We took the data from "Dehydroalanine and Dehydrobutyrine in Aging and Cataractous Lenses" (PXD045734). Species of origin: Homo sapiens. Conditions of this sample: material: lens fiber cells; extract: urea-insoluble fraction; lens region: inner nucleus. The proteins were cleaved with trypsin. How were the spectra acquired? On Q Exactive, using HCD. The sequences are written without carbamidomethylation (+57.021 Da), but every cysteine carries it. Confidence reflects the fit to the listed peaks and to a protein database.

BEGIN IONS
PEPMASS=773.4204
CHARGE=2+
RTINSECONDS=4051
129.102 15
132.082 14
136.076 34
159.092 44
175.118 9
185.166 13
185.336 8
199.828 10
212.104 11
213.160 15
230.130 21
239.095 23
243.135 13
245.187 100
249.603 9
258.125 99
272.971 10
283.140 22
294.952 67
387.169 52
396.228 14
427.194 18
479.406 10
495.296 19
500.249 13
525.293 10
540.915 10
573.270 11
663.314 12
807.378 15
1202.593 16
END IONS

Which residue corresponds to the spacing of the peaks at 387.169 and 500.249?
The gap is 113.080, which matches leucine or isoleucine (L/I), residue mass 113.084.

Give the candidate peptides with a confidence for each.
{"AWELYGSPNALVLL": 0.99}

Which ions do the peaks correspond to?
245.187 is y2; 258.125 is b2; 387.169 is b3; 500.249 is b4; 663.314 is b5; 807.378 is b7; 1202.593 is b11; 230.130 is a2; 185.166 is internal LV-CO; 212.104 is internal PN; 213.160 is internal LV; 243.135 is internal EL; 283.140 is internal PNA; 396.228 is internal PNAL; 495.296 is internal PNALV; 136.076 is imm. Y; 159.092 is imm. W

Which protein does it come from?
Glutathione synthetase (GSS, P48637), residues 195 to 208.

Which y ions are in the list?
y2.

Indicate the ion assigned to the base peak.
Peak m/z 245.187 -> y2: the last 2 residues (LL), charge 1+.

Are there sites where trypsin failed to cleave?
The peptide contains none.